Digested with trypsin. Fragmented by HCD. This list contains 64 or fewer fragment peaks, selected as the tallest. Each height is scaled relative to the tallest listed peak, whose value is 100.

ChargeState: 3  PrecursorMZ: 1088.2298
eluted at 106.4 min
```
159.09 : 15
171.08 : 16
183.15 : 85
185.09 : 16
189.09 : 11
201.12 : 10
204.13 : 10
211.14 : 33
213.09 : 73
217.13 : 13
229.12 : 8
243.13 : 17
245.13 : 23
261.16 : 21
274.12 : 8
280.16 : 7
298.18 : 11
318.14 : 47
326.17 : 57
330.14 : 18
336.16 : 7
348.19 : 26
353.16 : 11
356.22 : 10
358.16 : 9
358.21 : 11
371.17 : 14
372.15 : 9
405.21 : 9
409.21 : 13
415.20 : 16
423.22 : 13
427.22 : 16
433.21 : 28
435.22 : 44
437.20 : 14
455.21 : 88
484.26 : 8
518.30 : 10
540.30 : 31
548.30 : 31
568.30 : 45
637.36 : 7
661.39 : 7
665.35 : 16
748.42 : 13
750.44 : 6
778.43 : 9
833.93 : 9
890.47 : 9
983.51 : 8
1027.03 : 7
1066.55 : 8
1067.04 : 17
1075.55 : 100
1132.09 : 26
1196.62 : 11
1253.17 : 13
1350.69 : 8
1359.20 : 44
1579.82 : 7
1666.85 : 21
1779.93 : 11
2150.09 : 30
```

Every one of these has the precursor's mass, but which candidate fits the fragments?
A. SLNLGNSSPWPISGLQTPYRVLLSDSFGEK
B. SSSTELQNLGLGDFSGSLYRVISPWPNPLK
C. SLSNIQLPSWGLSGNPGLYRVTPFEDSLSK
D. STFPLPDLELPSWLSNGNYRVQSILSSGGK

D, sequence STFPLPDLELPSWLSNGNYRVQSILSSGGK. Series b and y, matched ions: 1 for A, 1 for B, 1 for C and 23 for D.

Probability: 0.99
Fragment matches:
m/z 204.13: y2
m/z 261.16: y3
m/z 348.19: y4
m/z 435.22: y5
m/z 548.30: y6
m/z 661.39: y7
m/z 748.42: y8
m/z 1579.82: y15
m/z 1666.85: y16
m/z 833.93: y16(2+)
m/z 1779.93: y17
m/z 890.47: y17(2+)
m/z 983.51: y18(2+)
m/z 1027.03: y19(2+)
m/z 2150.09: y20
m/z 1075.55: y20(2+)
m/z 1132.09: y21(2+)
m/z 1196.62: y22(2+)
m/z 1253.17: y23(2+)
m/z 1359.20: y25(2+)
m/z 189.09: b2
m/z 336.16: b3
m/z 433.21: b4
m/z 1066.55: y20-H2O(2+)
m/z 1067.04: y20-NH3(2+)
m/z 1350.69: y25-NH3(2+)
m/z 171.08: b2-H2O
m/z 318.14: b3-H2O
m/z 415.20: b4-H2O
m/z 405.21: a4
m/z 183.15: int(PL-CO)
m/z 185.09: int(PS)
m/z 201.12: int(LS)
m/z 211.14: int(PL)
m/z 213.09: int(PD)
m/z 217.13: int(FP-CO)
m/z 229.12: int(DL)
m/z 243.13: int(LE)
m/z 245.13: int(FP)
m/z 274.12: int(SW)
m/z 280.16: int(LPS-H2O)
m/z 298.18: int(LPS)
m/z 326.17: int(LPD)
m/z 353.16: int(PSW-H2O)
m/z 356.22: int(LEL)
m/z 358.16: int(DLE)
m/z 358.21: int(FPL)
m/z 371.17: int(PSW)
m/z 423.22: int(PLPD)
m/z 427.22: int(ELPS)
m/z 455.21: int(PDLE)
m/z 484.26: int(LPSW)
m/z 568.30: int(PDLEL)
m/z 665.35: int(PLPDLE)
m/z 159.09: imm. W